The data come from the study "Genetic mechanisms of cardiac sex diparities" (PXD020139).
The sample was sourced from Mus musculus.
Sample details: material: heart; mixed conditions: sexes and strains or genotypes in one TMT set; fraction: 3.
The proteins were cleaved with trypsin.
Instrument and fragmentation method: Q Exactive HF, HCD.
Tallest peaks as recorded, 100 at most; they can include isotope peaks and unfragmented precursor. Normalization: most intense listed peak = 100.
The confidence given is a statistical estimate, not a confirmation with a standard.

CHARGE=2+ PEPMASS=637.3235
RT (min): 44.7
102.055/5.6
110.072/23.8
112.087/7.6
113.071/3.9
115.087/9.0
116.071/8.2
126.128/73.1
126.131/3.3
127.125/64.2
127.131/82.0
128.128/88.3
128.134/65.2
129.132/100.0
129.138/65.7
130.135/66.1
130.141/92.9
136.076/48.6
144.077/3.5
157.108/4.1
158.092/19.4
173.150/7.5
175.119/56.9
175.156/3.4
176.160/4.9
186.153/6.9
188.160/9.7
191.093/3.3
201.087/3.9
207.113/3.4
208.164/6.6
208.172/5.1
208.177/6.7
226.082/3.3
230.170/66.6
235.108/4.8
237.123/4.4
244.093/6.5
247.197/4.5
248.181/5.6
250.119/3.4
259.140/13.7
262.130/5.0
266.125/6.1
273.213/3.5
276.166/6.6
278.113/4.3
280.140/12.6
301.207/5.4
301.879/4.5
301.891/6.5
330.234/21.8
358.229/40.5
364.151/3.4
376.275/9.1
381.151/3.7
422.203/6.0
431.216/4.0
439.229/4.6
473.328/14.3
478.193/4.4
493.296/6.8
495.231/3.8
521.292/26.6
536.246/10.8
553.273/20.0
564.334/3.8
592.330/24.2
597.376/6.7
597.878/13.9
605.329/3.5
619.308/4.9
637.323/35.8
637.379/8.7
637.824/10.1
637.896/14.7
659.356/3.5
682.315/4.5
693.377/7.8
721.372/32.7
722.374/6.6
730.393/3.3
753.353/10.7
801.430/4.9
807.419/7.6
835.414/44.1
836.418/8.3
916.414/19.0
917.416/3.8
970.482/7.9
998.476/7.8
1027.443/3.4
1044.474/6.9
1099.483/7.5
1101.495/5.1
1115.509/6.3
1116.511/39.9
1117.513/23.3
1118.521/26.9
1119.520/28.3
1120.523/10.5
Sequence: (+229.16)-QYAENYTR
Confidence: 99%
Runners-up: none found
Modifications: a TMT 6/10/11-plex tag on the N-terminus
Formula: C53[13C]4H85N14[15N]O18
Theoretical neutral mass: 1272.6302 Da
Precursor mass error: +1.8 ppm
Cleavages seen: 7 of 7
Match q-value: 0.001
Protein match: Leucine-rich repeat flightless-interacting protein 2 (Lrrfip2, Q91WK0)
Protein positions: 82-89
Order not shown by the fragments: none
Explained peaks:
  102.055 immonium E
  112.087 immonium R-NH3
  126.128 tag reporter
  126.131 tag reporter
  127.125 tag reporter
  127.131 tag reporter
  128.128 tag reporter
  128.134 tag reporter
  129.132 tag reporter
  129.138 tag reporter
  130.135 tag reporter
  130.141 tag reporter
  136.076 immonium Y
  157.108 y1-H2O+
  158.092 y1-NH3+
  175.119 y1+
  201.087 AE internal
  207.113 YA-CO internal
  226.082 EN-H2O internal
  230.170 intact tag
  235.108 YA internal
  244.093 EN internal
  250.119 NY-CO internal
  259.140 y2-NH3+
  276.166 y2+
  278.113 NY internal
  330.234 a1+
  358.229 b1+
  364.151 YAE internal
  422.203 y3-NH3+
  439.229 y3+
  478.193 YAEN internal
  493.296 a2+
  521.292 b2+
  536.246 y4-NH3+
  553.273 y4+
  564.334 a3+
  592.330 b3+
  637.323 p++
  637.824 p++ M+1
  682.315 y5+
  693.377 a4+
  721.372 b4+
  722.374 b4+ M+1
  753.353 y6+
  807.419 a5+
  835.414 b5+
  836.418 b5+ M+1
  916.414 y7+
  917.416 y7+ M+1
  970.482 a6+
  998.476 b6+